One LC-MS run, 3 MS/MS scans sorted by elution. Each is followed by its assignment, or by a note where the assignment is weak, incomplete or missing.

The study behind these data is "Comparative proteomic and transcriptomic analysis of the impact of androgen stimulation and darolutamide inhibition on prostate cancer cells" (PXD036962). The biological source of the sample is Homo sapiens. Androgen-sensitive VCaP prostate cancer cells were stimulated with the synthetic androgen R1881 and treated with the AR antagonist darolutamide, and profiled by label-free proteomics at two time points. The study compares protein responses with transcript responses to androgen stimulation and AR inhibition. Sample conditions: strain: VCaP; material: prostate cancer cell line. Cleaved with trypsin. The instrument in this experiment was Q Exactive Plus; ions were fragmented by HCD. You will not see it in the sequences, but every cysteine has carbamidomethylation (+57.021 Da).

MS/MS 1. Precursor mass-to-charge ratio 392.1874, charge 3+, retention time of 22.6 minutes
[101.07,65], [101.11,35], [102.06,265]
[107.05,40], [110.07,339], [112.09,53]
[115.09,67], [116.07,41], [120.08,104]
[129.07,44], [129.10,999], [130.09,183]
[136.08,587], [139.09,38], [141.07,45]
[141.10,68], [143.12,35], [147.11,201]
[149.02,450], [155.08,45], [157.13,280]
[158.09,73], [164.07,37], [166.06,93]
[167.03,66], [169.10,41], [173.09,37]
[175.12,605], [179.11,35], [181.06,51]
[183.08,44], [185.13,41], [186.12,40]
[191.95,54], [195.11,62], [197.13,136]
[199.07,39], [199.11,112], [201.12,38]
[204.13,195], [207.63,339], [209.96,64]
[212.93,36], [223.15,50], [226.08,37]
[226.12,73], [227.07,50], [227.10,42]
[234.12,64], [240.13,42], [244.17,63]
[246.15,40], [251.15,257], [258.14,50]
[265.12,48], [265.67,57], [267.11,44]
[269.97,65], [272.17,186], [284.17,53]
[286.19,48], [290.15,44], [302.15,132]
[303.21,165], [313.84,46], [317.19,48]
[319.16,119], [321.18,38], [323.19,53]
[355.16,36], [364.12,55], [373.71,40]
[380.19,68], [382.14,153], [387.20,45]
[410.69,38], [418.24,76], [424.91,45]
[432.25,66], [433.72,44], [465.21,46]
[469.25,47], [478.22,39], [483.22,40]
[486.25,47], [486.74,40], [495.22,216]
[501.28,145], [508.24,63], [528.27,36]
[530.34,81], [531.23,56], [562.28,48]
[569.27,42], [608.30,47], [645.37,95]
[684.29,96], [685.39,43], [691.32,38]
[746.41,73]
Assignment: unidentified
Precursor neutral mass: 1173.540 Da

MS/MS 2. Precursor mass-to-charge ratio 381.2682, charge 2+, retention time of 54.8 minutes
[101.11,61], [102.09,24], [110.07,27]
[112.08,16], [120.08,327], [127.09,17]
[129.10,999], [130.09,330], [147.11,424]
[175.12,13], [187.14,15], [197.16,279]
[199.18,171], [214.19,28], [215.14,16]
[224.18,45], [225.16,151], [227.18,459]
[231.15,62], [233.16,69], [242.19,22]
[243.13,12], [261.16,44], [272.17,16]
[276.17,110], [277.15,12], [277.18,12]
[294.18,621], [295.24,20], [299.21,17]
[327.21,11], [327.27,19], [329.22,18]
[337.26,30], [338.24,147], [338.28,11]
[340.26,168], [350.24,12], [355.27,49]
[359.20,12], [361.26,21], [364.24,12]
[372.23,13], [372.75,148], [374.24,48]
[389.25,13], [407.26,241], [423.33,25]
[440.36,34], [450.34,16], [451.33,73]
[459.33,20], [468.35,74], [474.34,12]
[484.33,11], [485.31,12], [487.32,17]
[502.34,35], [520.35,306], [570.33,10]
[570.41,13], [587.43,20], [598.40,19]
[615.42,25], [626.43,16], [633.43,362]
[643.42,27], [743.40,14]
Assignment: unassigned
Precursor neutral mass: 760.522 Da

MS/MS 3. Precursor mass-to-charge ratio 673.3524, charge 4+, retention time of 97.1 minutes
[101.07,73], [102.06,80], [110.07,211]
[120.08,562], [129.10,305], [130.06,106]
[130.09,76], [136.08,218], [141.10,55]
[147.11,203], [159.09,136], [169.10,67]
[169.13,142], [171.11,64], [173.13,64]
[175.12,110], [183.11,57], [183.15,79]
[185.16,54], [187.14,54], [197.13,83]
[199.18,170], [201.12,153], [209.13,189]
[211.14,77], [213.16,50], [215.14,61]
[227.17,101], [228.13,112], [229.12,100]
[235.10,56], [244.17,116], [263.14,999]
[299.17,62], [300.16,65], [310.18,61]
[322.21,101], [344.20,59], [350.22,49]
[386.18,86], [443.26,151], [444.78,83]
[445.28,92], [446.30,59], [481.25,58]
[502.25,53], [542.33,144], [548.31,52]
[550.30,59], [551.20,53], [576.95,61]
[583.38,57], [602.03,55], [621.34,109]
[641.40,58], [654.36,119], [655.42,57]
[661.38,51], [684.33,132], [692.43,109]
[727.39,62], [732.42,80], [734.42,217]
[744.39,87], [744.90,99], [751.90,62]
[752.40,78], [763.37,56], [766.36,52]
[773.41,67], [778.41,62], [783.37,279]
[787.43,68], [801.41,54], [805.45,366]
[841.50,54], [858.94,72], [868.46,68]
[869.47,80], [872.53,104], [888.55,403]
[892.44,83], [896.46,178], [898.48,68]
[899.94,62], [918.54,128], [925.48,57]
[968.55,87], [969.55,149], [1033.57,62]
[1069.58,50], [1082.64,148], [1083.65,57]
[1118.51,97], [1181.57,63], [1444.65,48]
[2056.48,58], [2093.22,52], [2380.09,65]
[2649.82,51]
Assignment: no peptide assigned
Precursor neutral mass: 2689.380 Da